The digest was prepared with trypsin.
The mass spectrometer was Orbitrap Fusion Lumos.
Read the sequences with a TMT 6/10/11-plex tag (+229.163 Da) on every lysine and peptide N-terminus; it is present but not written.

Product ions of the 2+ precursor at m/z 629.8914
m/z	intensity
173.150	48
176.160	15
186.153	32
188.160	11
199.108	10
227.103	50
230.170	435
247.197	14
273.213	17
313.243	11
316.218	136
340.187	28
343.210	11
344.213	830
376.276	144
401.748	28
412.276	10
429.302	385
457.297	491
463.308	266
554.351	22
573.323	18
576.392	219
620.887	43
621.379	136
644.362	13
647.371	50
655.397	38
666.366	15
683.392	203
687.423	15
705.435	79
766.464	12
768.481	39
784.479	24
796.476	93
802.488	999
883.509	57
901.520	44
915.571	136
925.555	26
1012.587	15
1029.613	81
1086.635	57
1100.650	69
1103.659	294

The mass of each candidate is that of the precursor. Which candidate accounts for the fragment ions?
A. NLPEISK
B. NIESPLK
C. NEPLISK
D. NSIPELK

Option A: NLPEISK. b and y ions matched in the spectrum: 13 for A, 7 for B, 8 for C and 4 for D.

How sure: 99%
Peak assignments: 199.108 = internal-PE-CO | 227.103 = internal-PE | 230.170 = cleaved tag | 316.218 = a1 | 340.187 = internal-LPE | 344.213 = b1 | 376.276 = y1 | 401.748 = y5^2 | 429.302 = a2 | 457.297 = b2 | 463.308 = y2 | 554.351 = b3 | 576.392 = y3 | 620.887 = precursor-H2O^2 | 621.379 = precursor-NH3^2 | 655.397 = a4 | 666.366 = b4-NH3 | 683.392 = b4 | 687.423 = y4-H2O | 705.435 = y4 | 768.481 = a5 | 784.479 = y5-H2O | 796.476 = b5 | 802.488 = y5 | 883.509 = b6 | 915.571 = y6